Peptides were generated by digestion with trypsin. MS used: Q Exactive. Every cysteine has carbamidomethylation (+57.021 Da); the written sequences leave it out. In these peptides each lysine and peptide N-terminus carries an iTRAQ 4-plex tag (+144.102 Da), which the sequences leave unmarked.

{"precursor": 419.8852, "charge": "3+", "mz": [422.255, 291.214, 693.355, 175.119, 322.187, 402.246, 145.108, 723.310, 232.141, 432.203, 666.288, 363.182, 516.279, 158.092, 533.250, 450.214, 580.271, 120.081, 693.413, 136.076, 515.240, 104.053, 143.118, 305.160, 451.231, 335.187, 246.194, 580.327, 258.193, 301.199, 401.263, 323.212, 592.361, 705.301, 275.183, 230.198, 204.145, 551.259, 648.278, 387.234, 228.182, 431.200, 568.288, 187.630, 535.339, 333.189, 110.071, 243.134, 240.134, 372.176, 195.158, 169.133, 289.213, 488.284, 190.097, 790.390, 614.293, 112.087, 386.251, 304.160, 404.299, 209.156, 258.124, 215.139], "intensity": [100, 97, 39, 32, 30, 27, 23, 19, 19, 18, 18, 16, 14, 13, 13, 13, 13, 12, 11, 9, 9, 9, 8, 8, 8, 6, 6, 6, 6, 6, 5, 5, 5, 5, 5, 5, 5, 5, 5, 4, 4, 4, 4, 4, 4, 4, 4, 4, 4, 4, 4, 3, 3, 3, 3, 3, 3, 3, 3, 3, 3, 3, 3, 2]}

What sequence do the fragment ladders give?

Precursor m/z = 419.8852, charge = 3+, neutral mass = 1256.634 Da.

Series: y; read from: C-terminus; start: water plus a proton (19.018):
y1 291.214: +272.196 = K(+144.10)
y2 422.255: +131.041 = M
y3 535.339: +113.084 = L/I
y4 592.361: +57.022 = G
MH+ minus the last y ion: 665.28 = an unread stretch

Stepping through the b ions from the N-terminus, beginning from a proton (1.007):
b1 232.141: +231.134 = S with the terminal +144.10
b2 363.182: +131.041 = M
b3 450.214: +87.032 = S
b4 551.259: +101.045 = T
b5 666.288: +115.029 = D
b6 723.310: +57.022 = G
What is left from the last b ion to MH+ less water: 516.32 = an unread stretch

Peptide matched to the spectrum: SMSTDGLMK, computed mass 1256.635 Da. The mass differences alone cannot distinguish L from I.

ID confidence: very high
Labelled peaks: y(2) (422.255) | y(1) (291.214) | whole tag (145.108) | b(6) (723.310) | b(1) (232.141) | b(3)-H2O (432.203) | b(5) (666.288) | b(2) (363.182) | b(4)-H2O (533.250) | b(3) (450.214) | M immonium (104.053) | a(2) (335.187) | y(4) (592.361) | b(6)-H2O (705.301) | a(1) (204.145) | b(4) (551.259) | b(5)-H2O (648.278) | y(3) (535.339)